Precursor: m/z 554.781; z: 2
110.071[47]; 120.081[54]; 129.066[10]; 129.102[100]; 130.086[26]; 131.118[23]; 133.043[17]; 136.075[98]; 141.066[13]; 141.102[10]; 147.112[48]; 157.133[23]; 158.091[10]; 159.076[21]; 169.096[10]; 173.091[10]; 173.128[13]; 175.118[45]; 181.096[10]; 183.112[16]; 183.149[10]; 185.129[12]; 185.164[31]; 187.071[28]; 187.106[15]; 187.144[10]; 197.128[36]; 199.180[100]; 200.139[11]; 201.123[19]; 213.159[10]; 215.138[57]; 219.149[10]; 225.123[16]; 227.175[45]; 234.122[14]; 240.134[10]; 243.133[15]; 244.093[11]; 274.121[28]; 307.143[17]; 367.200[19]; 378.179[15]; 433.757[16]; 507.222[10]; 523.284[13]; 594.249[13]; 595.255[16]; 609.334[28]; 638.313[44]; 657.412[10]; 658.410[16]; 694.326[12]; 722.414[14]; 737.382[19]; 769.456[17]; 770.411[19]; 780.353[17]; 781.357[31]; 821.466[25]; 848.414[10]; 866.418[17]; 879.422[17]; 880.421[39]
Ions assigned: {"129.10": "y1-H2O", "130.09": "y1-NH3", "136.08": "imm Y", "147.11": "y1", "215.14": "a2", "225.12": "b2-H2O", "243.13": "b2", "367.20": "y3", "523.28": "y5", "638.31": "y6", "737.38": "y7", "848.41": "y8-H2O", "866.42": "y8"}
Suggested sequence: ELEVN(+0.98)GVGYK
Conf.: very high
Modified residues: deamidation on N5
Cleavages seen: 6 of 9
Measured neutral mass: 1107.547 Da
Order taken from the database: E1-L2, G6-V7, G8-Y9

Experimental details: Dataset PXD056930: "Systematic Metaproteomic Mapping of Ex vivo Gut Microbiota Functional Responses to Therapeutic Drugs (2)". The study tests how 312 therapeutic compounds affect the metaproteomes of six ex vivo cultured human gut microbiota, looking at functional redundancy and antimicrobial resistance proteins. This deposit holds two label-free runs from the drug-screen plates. The sample: organism: human gut metagenome; material: feces (ex vivo cultured gut microbiota). Digestion protease: trypsin. MS/MS on Orbitrap Exploris 480, fragmentation by HCD.